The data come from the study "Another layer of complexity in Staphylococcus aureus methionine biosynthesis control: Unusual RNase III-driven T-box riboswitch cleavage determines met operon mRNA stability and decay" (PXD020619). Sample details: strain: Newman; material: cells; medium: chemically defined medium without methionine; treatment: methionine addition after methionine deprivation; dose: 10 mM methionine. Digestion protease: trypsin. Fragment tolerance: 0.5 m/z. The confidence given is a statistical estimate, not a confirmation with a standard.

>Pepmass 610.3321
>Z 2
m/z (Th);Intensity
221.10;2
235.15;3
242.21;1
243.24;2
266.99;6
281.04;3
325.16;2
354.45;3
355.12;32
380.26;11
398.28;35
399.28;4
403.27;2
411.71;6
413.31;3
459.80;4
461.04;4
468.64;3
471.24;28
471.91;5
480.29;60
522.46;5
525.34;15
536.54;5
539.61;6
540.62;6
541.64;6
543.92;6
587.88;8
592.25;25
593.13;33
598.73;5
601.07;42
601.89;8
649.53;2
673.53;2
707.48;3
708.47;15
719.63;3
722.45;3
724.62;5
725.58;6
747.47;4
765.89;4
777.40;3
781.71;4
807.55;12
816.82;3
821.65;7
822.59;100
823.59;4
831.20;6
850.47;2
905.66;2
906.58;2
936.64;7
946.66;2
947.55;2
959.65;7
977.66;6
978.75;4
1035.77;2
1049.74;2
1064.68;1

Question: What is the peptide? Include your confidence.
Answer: {"FLHPNLQGQR[Label:13C(6)15N(4)]": "99%"}

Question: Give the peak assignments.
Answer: b_2-H2O (243.24), b_3-H2O (380.26), b_3 (398.28), b_3 isotope (399.28), y_4-H2O or y_8(2+) (480.29), b_5-NH3 (592.25), precursor-H2O(2+) (601.07), y_6-NH3 (708.47), b_6 (722.45), y_6 (725.58), y_7 (822.59), y_7 isotope (823.59), b_7 (850.47), y_8 (959.65)

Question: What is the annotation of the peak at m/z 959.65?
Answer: The signal at m/z 959.65 is annotated y_8: the last 8 residues (HPNLQGQR), charge 1+.

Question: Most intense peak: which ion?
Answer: The m/z 822.59 peak is y_7, meaning the last 7 residues (PNLQGQR), charge 1+.

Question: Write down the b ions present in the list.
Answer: b3, b6 and b7.